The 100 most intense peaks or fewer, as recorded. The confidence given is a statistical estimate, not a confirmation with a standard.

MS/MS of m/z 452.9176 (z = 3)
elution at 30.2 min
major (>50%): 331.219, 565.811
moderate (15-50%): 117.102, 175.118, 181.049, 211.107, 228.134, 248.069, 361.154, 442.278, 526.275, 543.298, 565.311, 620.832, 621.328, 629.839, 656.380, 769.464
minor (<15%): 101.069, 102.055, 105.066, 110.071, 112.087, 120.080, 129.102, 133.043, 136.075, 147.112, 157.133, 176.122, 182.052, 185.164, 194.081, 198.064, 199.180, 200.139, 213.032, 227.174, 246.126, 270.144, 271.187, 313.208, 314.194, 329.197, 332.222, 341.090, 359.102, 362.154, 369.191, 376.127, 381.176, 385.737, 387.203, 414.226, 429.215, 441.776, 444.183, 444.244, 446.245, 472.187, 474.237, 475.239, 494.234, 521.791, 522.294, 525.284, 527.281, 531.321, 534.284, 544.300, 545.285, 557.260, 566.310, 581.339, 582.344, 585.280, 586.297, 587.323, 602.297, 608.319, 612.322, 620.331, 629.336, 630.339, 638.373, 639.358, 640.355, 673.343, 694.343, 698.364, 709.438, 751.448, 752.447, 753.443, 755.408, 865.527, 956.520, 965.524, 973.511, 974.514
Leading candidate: VQSC(+57.02)IILPDRR
ID confidence: confident, 99%
Molecular formula: C57H101N19O17S | Error: -2.5 ppm | Explained intensity: 41% | Species: Sordaria macrospora | Observed mass: 1355.731 Da | Stretches of unproven order: none
Assignments: 101.069 imm(Q), 112.087 imm(R-NH3), 133.043 imm(C(cam)), 175.118 y1, 176.122 y1+i, 200.139 a2, 211.107 b2-NH3, 228.134 b2, 313.208 y2-H2O, 314.194 y2-NH3, 331.219 y2, 332.222 y2+i, 361.154 int. SC(+57.02)I, 362.154 int. SC(+57.02)I+i, 376.127 int. QSC(+57.02), 387.203 int. C(+57.02)II, 429.215 y3-NH3, 441.776 y7(2+), 446.245 y3, 474.237 int. SC(+57.02)II, 475.239 int. SC(+57.02)II+i, 521.791 y8(2+), 525.284 y4-H2O, 526.275 y4-NH3, 527.281 y4-NH3+i, 543.298 y4, 544.300 y4+i, 565.311 y9(2+), 620.331 y10-H2O(2+), 629.336 y10(2+), 638.373 y5-H2O, 639.358 y5-NH3, 640.355 y5-NH3+i, 656.380 y5, 751.448 y6-H2O, 769.464 y6, 865.527 y7-NH3

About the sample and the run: This one is from Sordaria macrospora. Sample conditions: strain: R19027 (wild type); genotype: wild type; genome: PRJNA391581; material: mycelium; time: 7 days; medium: BMM liquid medium; method: trypsin digestion, pH 8. Digestion of the proteins employed trypsin.